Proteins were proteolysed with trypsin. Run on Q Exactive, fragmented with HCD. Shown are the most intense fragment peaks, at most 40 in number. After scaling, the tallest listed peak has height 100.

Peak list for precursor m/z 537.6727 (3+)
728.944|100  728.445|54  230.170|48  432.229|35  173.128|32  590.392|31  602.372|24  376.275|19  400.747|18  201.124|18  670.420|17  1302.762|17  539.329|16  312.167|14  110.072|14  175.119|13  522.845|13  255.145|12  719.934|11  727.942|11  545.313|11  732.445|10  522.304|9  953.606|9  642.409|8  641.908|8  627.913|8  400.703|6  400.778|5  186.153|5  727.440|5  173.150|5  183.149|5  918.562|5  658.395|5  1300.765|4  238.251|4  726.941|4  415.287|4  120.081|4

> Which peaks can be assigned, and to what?
175.119 y1, 230.170 intact tag, 255.145 y2-NH3, 312.167 y3-NH3, 432.229 b2, 522.304 y5-NH3, 539.329 y5, 545.313 b3, 590.392 y9(2+), 641.908 b8(2+), 642.409 b8(2+) isotope, 658.395 b4, 670.420 b9(2+), 953.606 y7

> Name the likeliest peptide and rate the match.
1. [TMT6plex]-SDLLGK[TMT6plex]PLGPR (0.99)

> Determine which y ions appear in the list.
y1, y5, y7 and y9.

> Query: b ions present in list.
b2, b3, b4, b8 and b9.

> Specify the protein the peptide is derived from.
Ribonucleoprotein PTB-binding 1 (Raver1, Q5XI28), residues 191 to 201; the same sequence is also encoded elsewhere (other genes: 1).

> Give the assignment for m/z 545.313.
Assignment for m/z 545.313: b3, i.e. the first 3 residues (SDL), charge 1+.